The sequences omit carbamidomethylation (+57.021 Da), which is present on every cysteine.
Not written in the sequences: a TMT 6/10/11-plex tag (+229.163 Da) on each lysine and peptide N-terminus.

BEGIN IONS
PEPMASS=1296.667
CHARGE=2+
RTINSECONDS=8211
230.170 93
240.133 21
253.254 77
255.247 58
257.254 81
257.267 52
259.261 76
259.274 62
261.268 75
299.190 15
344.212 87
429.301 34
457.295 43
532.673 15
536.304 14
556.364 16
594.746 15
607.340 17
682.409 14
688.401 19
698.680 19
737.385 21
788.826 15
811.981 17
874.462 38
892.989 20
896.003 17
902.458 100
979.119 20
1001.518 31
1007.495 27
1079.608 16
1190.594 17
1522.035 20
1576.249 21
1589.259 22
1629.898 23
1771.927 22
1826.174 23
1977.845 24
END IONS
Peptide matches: {"NLVCGEVPAAVNQFQEACK": 0.90}
Elemental formula: C106[13C]8H184N28[15N]2O34S2
Calculated monoisotopic mass: 2591.3242 Da
Share of listed intensity explained: 35%
Bonds covered: 7 of 18
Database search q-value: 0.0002
Precursor neutral mass: 2591.319 Da
Order not shown by the fragments: C4-E6, P8-E16, C18-K19
Ions assigned: intact tag 230.170; int(PAA) 240.133; b1 344.212; a2 429.301; b2 457.295; y2 536.304; b3 556.364; y3 607.340; a6 874.462; b6 902.458; b7 1001.518

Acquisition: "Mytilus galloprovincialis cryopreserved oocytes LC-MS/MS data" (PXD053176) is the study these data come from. Sample from Mytilus galloprovincialis. The study tests how two cryoprotectants, dimethyl sulfoxide and ethylene glycol, affect Mediterranean mussel oocytes, either alone with flash freezing or followed by monitored slow freezing, against seawater controls. Oocytes from four females were split into five treatments. The 20 samples were TMT-labelled and pooled, so each run holds a mix of conditions. Experimental condition: material: oocytes; multiplexed conditions: seawater control, DMSO 1.5 M, ethylene glycol 1.5 M, each cryoprotectant with flash freezing or monitored slow freezing; fraction: 5. Proteolysis: trypsin. Source instrument: LTQ Orbitrap Elite.